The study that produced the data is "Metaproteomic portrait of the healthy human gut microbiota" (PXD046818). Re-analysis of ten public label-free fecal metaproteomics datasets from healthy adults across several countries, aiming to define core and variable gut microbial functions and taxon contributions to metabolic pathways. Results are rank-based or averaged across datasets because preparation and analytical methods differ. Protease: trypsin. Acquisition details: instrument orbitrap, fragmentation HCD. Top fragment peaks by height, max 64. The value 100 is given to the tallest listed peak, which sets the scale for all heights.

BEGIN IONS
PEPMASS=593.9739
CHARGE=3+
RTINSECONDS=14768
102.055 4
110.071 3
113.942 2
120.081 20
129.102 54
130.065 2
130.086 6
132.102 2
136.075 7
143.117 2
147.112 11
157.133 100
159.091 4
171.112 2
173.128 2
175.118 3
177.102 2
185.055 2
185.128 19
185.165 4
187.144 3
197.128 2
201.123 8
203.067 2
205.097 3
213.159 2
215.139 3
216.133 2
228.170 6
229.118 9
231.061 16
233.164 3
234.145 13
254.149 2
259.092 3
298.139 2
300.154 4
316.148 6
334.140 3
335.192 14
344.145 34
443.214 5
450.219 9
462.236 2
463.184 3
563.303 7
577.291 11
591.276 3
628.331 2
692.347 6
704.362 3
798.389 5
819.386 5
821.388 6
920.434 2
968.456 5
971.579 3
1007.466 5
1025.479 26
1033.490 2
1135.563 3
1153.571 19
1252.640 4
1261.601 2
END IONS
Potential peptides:
- AIDDLVKGFEELDTSK [99%]
Formula: C78H126N18O29
Error: +3.4 ppm
Cleavages seen: 13 of 15
Precursor neutral mass: 1778.900 Da
Order not fixed by the main ion series: A1-I2, D4-L5
Ion assignments:
ion	m/z
imm. E	102.06
imm. F	120.08
y(1)-18	129.10
y(1)-17	130.09
y(1)	147.11
a(2)	157.13
internal GF-28	177.10
b(2)	185.13
internal LV-28	185.17
internal ID-28	201.12
internal DD-28	203.07
internal GF	205.10
internal LV	213.16
y(2)-18	216.13
internal VK	228.17
internal ID	229.12
internal DD	231.06
y(2)	234.15
internal EE	259.09
b(3)	300.15
internal GFE	334.14
y(3)	335.19
internal IDD	344.15
internal DDLV	443.21
y(4)	450.22
internal KGFE	462.24
internal GFEE	463.18
y(5)	563.30
y(10)^2	577.29
y(6)	692.35
y(14)^2	798.39
y(7)	821.39
y(8)	968.46
y(9)-18	1007.47
y(9)	1025.48
y(10)-18	1135.56
y(10)	1153.57
y(11)	1252.64